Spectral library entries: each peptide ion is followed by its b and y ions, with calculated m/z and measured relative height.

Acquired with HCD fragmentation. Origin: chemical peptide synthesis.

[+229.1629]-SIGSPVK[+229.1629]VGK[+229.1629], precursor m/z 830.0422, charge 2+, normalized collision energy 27
m/z = 317.202 height = 64 label = b1
m/z = 376.276 height = 100 label = y1
m/z = 430.286 height = 85 label = b2
m/z = 433.297 height = 80 label = y2
m/z = 532.366 height = 52 label = y3
m/z = 543.376 height = 82 label = y6²⁺
m/z = 574.340 height = 90 label = b4
m/z = 613.897 height = 43 label = b8²⁺
m/z = 615.403 height = 43 label = y8²⁺
m/z = 642.408 height = 30 label = b9²⁺
m/z = 671.945 height = 68 label = y9²⁺
m/z = 770.461 height = 41 label = b6
m/z = 889.624 height = 34 label = y4
m/z = 1085.745 height = 75 label = y6
m/z = 1172.777 height = 30 label = y7
m/z = 1226.787 height = 47 label = b8
m/z = 1229.798 height = 37 label = y8

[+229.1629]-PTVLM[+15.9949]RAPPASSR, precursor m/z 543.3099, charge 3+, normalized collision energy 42
m/z = 175.119 height = 58 label = y1
m/z = 259.140 height = 11 label = y5²⁺
m/z = 262.151 height = 7 label = y2
m/z = 307.666 height = 32 label = y6²⁺
m/z = 349.183 height = 6 label = y3
m/z = 420.220 height = 8 label = y4
m/z = 421.236 height = 16 label = y8²⁺
m/z = 428.271 height = 32 label = b2
m/z = 472.283 height = 10 label = b6²⁺
m/z = 507.802 height = 3 label = b7²⁺
m/z = 517.273 height = 53 label = y5
m/z = 527.339 height = 71 label = b3
m/z = 614.326 height = 100 label = y6
m/z = 640.423 height = 48 label = b4
m/z = 683.889 height = 4 label = b11²⁺
m/z = 685.363 height = 50 label = y7

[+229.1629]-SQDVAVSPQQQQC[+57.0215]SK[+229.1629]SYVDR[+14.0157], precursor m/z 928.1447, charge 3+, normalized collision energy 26
m/z = 189.135 height = 100 label = y1
m/z = 304.162 height = 8 label = y2
m/z = 317.202 height = 14 label = b1
m/z = 445.261 height = 8 label = b2
m/z = 560.288 height = 84 label = b3
m/z = 653.325 height = 14 label = y5
m/z = 659.356 height = 21 label = b4
m/z = 730.393 height = 15 label = b5
m/z = 757.385 height = 7 label = y10²⁺
m/z = 821.414 height = 12 label = y11²⁺
m/z = 829.462 height = 42 label = b6
m/z = 916.494 height = 41 label = b7
m/z = 933.970 height = 64 label = y13²⁺
m/z = 977.486 height = 46 label = y14²⁺
m/z = 1027.020 height = 8 label = y15²⁺
m/z = 1062.539 height = 32 label = y16²⁺
m/z = 1112.073 height = 68 label = y17²⁺
m/z = 1141.605 height = 8 label = b9
m/z = 1169.587 height = 9 label = y18²⁺
m/z = 1297.650 height = 66 label = b19²⁺

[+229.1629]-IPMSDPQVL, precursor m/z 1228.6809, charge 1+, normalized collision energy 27
m/z = 343.254 height = 26 label = b1
m/z = 456.282 height = 11 label = y4
m/z = 571.348 height = 6 label = b3
m/z = 658.380 height = 5 label = b4
m/z = 773.406 height = 100 label = b5
m/z = 870.459 height = 2 label = b6
m/z = 886.434 height = 41 label = y8
m/z = 998.518 height = 6 label = b7
m/z = 1097.586 height = 18 label = b8

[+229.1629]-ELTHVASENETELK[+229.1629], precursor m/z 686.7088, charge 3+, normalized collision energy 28
m/z = 355.705 height = 91 label = b4²⁺
m/z = 359.213 height = 2 label = b1
m/z = 360.229 height = 2 label = y4²⁺
m/z = 376.276 height = 54 label = y1
m/z = 405.240 height = 65 label = b5²⁺
m/z = 440.758 height = 73 label = b6²⁺
m/z = 472.297 height = 3 label = b2
m/z = 481.771 height = 1 label = y6²⁺
m/z = 484.274 height = 31 label = b7²⁺
m/z = 489.360 height = 55 label = y2
m/z = 548.795 height = 37 label = b8²⁺
m/z = 573.345 height = 16 label = b3
m/z = 605.817 height = 43 label = b9²⁺
m/z = 618.402 height = 47 label = y3
m/z = 625.327 height = 2 label = y9²⁺
m/z = 670.338 height = 100 label = b10²⁺
m/z = 710.403 height = 34 label = b4
m/z = 719.450 height = 77 label = y4
m/z = 720.862 height = 25 label = b11²⁺
m/z = 785.383 height = 36 label = b12²⁺
m/z = 809.472 height = 18 label = b5
m/z = 841.925 height = 11 label = b13²⁺
m/z = 848.493 height = 21 label = y5
m/z = 880.509 height = 13 label = b6
m/z = 962.536 height = 29 label = y6
m/z = 967.541 height = 3 label = b7
m/z = 1091.578 height = 9 label = y7
m/z = 1096.584 height = 4 label = b8
m/z = 1178.610 height = 22 label = y8
m/z = 1249.647 height = 18 label = y9

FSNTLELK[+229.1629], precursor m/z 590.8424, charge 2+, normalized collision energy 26
m/z = 235.108 height = 7 label = b2
m/z = 349.151 height = 5 label = b3
m/z = 366.247 height = 1 label = y4²⁺
m/z = 376.276 height = 47 label = y1
m/z = 416.771 height = 1 label = y5²⁺
m/z = 450.198 height = 16 label = b4
m/z = 473.792 height = 3 label = y6²⁺
m/z = 489.360 height = 57 label = y2
m/z = 563.282 height = 5 label = b5
m/z = 618.402 height = 100 label = y3
m/z = 692.325 height = 4 label = b6
m/z = 731.486 height = 45 label = y4
m/z = 805.409 height = 2 label = b7
m/z = 832.534 height = 17 label = y5
m/z = 946.577 height = 5 label = y6
m/z = 1033.609 height = 2 label = y7

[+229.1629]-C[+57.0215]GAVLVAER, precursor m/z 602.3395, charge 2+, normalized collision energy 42
m/z = 175.119 height = 100 label = y1
m/z = 304.162 height = 6 label = y2
m/z = 375.199 height = 9 label = y3
m/z = 390.201 height = 16 label = b1
m/z = 447.222 height = 12 label = b2
m/z = 474.267 height = 7 label = y4
m/z = 518.259 height = 47 label = b3
m/z = 587.351 height = 7 label = y5
m/z = 617.328 height = 80 label = b4
m/z = 686.420 height = 5 label = y6
m/z = 730.412 height = 54 label = b5
m/z = 757.457 height = 3 label = y7
m/z = 814.478 height = 13 label = y8
m/z = 829.480 height = 15 label = b6
m/z = 900.517 height = 5 label = b7

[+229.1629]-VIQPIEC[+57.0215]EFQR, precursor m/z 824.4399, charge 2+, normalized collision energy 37
m/z = 175.119 height = 33 label = y1
m/z = 303.178 height = 6 label = y2
m/z = 329.239 height = 100 label = b1
m/z = 442.323 height = 61 label = b2
m/z = 450.246 height = 23 label = y3
m/z = 539.753 height = 2 label = y8²⁺
m/z = 570.381 height = 76 label = b3
m/z = 579.289 height = 5 label = y4
m/z = 667.434 height = 4 label = b4
m/z = 739.319 height = 28 label = y5
m/z = 780.518 height = 14 label = b5
m/z = 868.362 height = 10 label = y6
m/z = 909.561 height = 14 label = b6
m/z = 981.446 height = 6 label = y7
m/z = 1069.591 height = 4 label = b7
m/z = 1078.499 height = 75 label = y8
m/z = 1198.634 height = 9 label = b8
m/z = 1206.557 height = 21 label = y9
m/z = 1319.641 height = 47 label = y10
m/z = 1345.702 height = 3 label = b9

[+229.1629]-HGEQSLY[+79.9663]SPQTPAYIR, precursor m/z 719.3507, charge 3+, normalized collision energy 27
m/z = 175.119 height = 15 label = y1
m/z = 288.203 height = 8 label = y2
m/z = 310.182 height = 10 label = y5²⁺
m/z = 341.180 height = 22 label = b4²⁺
m/z = 360.706 height = 3 label = y6²⁺
m/z = 367.229 height = 8 label = b1
m/z = 384.696 height = 62 label = b5²⁺
m/z = 441.238 height = 29 label = b6²⁺
m/z = 451.266 height = 8 label = y3
m/z = 473.261 height = 91 label = y8²⁺
m/z = 516.777 height = 28 label = y9²⁺
m/z = 522.303 height = 3 label = y4
m/z = 553.293 height = 16 label = b3
m/z = 562.752 height = 100 label = b7²⁺
m/z = 606.268 height = 41 label = b8²⁺
m/z = 619.356 height = 100 label = y5
m/z = 654.795 height = 7 label = b9²⁺
m/z = 681.352 height = 29 label = b4
m/z = 694.834 height = 6 label = y11²⁺
m/z = 718.824 height = 21 label = b10²⁺
m/z = 768.384 height = 29 label = b5
m/z = 848.462 height = 21 label = y7
m/z = 881.468 height = 22 label = b6
m/z = 945.515 height = 80 label = y8
m/z = 1032.547 height = 41 label = y9
m/z = 1124.498 height = 19 label = b7
m/z = 1211.530 height = 27 label = b8
m/z = 1275.577 height = 24 label = y10

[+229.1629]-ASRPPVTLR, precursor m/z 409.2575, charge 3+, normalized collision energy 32
m/z = 175.119 height = 53 label = y1
m/z = 272.674 height = 55 label = b3²⁺
m/z = 288.203 height = 7 label = y2
m/z = 293.190 height = 9 label = y5²⁺
m/z = 301.207 height = 16 label = b1
m/z = 321.200 height = 4 label = b4²⁺
m/z = 341.716 height = 32 label = y6²⁺
m/z = 388.239 height = 19 label = b2
m/z = 389.251 height = 40 label = y3
m/z = 419.261 height = 15 label = b6²⁺
m/z = 419.767 height = 6 label = y7²⁺
m/z = 463.283 height = 8 label = y8²⁺
m/z = 469.785 height = 49 label = b7²⁺
m/z = 488.319 height = 23 label = y4
m/z = 526.327 height = 35 label = b8²⁺
m/z = 544.340 height = 9 label = b3
m/z = 585.372 height = 81 label = y5
m/z = 682.425 height = 100 label = y6
m/z = 938.562 height = 3 label = b7

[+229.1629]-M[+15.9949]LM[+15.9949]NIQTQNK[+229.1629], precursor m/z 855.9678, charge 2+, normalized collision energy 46
m/z = 376.276 height = 92 label = y1
m/z = 377.206 height = 51 label = b1
m/z = 490.319 height = 100 label = y2
m/z = 618.377 height = 87 label = y3
m/z = 719.425 height = 85 label = y4
m/z = 847.484 height = 56 label = y5
m/z = 960.568 height = 11 label = y6
m/z = 1074.610 height = 20 label = y7